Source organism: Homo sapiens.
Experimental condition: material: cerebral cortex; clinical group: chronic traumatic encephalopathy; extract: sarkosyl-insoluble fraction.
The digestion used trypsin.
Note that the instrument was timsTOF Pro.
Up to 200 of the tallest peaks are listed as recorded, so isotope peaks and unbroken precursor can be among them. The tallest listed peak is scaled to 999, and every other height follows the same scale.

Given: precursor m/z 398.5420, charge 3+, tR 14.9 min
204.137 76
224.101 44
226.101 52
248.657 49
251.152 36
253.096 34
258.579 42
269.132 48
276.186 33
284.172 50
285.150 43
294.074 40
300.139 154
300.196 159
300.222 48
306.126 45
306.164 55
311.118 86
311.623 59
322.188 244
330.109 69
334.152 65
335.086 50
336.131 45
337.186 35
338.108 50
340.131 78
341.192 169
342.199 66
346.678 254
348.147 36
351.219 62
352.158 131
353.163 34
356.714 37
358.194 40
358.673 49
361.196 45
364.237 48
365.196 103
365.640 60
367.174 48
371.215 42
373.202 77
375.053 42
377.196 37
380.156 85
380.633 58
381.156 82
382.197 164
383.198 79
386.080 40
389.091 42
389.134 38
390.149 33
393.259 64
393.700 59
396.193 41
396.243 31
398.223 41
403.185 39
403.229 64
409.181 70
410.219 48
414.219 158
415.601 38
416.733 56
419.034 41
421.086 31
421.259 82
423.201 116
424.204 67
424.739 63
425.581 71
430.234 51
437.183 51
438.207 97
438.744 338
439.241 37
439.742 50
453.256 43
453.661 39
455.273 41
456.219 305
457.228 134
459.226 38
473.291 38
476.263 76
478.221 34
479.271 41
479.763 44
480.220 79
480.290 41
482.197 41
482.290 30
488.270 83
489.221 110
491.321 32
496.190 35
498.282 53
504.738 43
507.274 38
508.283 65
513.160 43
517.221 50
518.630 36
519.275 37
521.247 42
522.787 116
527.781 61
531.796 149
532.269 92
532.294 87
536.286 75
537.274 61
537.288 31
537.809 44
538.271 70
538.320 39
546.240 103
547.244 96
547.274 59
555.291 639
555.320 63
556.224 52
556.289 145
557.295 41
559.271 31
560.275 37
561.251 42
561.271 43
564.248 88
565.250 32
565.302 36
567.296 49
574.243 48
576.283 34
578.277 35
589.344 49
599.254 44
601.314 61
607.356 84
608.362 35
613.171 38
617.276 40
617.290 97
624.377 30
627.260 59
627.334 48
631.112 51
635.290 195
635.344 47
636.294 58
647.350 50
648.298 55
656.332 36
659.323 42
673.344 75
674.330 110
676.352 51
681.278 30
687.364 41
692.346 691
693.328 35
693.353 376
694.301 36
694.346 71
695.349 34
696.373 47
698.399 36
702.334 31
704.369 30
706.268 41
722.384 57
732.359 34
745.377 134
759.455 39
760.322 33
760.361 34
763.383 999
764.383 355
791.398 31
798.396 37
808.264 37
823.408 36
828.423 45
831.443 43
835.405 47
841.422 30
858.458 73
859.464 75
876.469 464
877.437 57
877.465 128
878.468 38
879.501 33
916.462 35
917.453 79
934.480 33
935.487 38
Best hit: MSVIAHVDHGK - high, 99%
Mods: none
Molecular formula: C51H84N16O15S
Calculated monoisotopic mass: 1192.6023 Da
Precursor mass error: +1.6 ppm
Share of listed intensity explained: 45%
Backbone bonds with an ion: 9 of 10
Protein: Elongation factor 2 (EEF2, P13639)
Protein positions: 22-32
Peptide ends: one end was not made by the enzyme
Fragment annotation: 204.137 [y2], 253.096 [internal DH], 300.139 [b3-H2O], 322.188 [internal IAH], 341.192 [y3], 342.199 [y3+i], 346.678 [y6(2+)], 382.197 [y7(2+)], 409.181 [internal VDHG], 421.259 [internal VIAH], 423.201 [internal AHVD], 424.204 [internal AHVD+i], 438.207 [y4-H2O], 438.744 [y8(2+)], 456.219 [y4], 479.271 [y9-H2O(2+)], 479.763 [y9-NH3(2+)], 488.270 [y9(2+)], 489.221 [internal HVDH], 522.787 [y10-H2O(2+)], 531.796 [y10(2+)], 532.294 [y10(2+)+i], 537.274 [y5-H2O], 538.271 [y5-NH3], 555.291 [y5], 674.330 [y6-H2O], 692.346 [y6], 693.353 [y6+i], 745.377 [y7-H2O], 763.383 [y7], 764.383 [y7+i], 835.405 [b8-H2O], 858.458 [y8-H2O], 859.464 [y8-H2O+i], 876.469 [y8], 877.465 [y8+i], 878.468 [y8+2i]